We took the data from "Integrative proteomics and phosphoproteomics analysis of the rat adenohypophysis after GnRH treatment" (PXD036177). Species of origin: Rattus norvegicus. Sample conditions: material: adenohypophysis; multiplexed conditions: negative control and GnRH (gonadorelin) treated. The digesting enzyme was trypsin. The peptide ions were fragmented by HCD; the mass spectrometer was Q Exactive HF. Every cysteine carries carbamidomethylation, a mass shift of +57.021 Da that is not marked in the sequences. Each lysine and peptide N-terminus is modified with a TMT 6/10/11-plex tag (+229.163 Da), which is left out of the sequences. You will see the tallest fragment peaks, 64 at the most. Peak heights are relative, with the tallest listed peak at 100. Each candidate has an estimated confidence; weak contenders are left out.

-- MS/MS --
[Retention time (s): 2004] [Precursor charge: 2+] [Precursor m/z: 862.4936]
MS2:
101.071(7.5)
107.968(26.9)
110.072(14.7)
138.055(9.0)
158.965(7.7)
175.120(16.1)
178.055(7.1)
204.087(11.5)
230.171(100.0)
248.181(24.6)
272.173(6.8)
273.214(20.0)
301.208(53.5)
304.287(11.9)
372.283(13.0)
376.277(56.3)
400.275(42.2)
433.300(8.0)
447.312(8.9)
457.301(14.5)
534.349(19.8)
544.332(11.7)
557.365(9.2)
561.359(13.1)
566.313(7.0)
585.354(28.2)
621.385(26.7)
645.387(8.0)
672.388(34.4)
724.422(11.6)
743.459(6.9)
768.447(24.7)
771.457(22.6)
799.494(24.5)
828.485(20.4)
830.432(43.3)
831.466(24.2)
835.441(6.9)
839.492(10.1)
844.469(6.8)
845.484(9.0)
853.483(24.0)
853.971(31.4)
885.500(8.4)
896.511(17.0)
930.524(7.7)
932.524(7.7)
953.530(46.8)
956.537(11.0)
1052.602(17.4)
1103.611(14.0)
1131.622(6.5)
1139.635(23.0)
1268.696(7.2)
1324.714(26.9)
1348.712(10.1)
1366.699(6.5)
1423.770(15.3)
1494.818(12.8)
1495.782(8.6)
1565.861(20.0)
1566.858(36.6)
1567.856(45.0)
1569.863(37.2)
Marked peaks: 101.071 imm(Q), 230.171 tag ion, 273.214 a1, 301.208 b1, 372.283 a2, 376.277 y1, 400.275 b2, 447.312 y2, 457.301 b3, 534.349 y3, 557.365 a4, 585.354 b4, 621.385 y4, 672.388 b5, 743.459 a6, 768.447 y5, 771.457 b6, 828.485 b7, 839.492 y6, 853.483 p-H2O²⁺, 853.971 p-NH3²⁺, 885.500 b8, 896.511 y7, 953.530 y8, 956.537 b9, 1052.602 y9, 1103.611 b10, 1139.635 y10, 1324.714 y12, 1348.712 b13, 1423.770 y13
Putative IDs:
  AVGQSVGGAFSSAK	0.99
Calculated mass: 1722.9670 Da; Intensity explained: 60%; Bond coverage: 13 of 13; Organism: Rattus norvegicus; Precursor neutral mass: 1722.973 Da; Order taken from the database: none